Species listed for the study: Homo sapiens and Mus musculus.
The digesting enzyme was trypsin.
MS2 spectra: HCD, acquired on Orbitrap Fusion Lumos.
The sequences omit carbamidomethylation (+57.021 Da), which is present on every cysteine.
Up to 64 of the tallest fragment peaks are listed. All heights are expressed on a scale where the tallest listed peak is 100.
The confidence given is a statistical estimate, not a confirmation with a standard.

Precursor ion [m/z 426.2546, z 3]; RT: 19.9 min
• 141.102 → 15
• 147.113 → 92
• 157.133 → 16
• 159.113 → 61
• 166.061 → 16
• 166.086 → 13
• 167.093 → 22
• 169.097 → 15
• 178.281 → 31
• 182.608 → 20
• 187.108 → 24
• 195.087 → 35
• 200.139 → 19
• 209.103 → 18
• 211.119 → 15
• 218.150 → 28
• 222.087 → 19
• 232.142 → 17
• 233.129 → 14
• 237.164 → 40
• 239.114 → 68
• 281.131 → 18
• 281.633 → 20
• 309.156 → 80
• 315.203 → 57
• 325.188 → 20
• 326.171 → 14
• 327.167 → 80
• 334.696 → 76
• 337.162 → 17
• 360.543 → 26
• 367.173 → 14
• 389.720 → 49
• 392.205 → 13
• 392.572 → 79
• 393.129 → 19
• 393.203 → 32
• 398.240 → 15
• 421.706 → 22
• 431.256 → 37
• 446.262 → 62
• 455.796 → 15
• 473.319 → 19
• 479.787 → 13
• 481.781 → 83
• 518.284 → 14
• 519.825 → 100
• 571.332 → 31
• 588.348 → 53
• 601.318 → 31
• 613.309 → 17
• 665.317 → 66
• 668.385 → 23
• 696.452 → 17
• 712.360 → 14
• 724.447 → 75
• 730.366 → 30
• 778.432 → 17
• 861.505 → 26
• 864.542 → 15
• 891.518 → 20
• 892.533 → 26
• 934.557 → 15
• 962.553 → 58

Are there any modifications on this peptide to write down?
None.

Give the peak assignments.
y1 +K 147.113 | y2 +A 218.150 | y3 +P 315.203 | y9 2+ 455.796 | y10 2+ +Q 519.825 | y11 3+ +H 392.572 | b2 +TH 239.114 | b3 +Q 367.173 | b7 778.432 | b7 2+ 389.720 | b8 +L 891.518 | b8 2+ 446.262 | b9 +A 962.553 | b9 2+ 481.781 | y2-H2O 200.139 | a2 211.119 | a9 934.557

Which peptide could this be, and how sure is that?
* THQIRAALAPAK	0.99